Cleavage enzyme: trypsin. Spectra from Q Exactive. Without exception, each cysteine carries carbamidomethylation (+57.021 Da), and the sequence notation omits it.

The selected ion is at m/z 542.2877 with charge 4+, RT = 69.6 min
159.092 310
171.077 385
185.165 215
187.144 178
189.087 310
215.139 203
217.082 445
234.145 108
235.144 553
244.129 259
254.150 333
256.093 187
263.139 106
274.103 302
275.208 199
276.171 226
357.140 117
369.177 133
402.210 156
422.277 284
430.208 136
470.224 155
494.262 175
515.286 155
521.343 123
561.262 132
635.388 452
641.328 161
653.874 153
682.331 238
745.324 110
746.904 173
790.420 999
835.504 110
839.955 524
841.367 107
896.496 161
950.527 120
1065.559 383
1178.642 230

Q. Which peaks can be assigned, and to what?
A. 275.208 = y2; 422.277 = y3; 521.343 = y4; 635.388 = y5; 835.504 = y7; 950.527 = y8; 1065.559 = y9; 1178.642 = y10; 653.874 = y11++; 746.904 = y13++; 790.420 = y14++; 839.955 = y15++; 896.496 = y16++; 217.082 = b2; 274.103 = b3; 256.093 = b3-H2O; 357.140 = b4-H2O; 470.224 = b5-H2O; 189.087 = a2; 187.144 = int TL-CO; 215.139 = int TL; 244.129 = int DK; 276.171 = int FK

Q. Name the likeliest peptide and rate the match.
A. TDGTLVSADKIDDTVNVFKK
Posterior probability: 99%

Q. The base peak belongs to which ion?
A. m/z 790.420 is due to y14++, that is, the last 14 residues (SADKIDDTVNVFKK), charge 2+.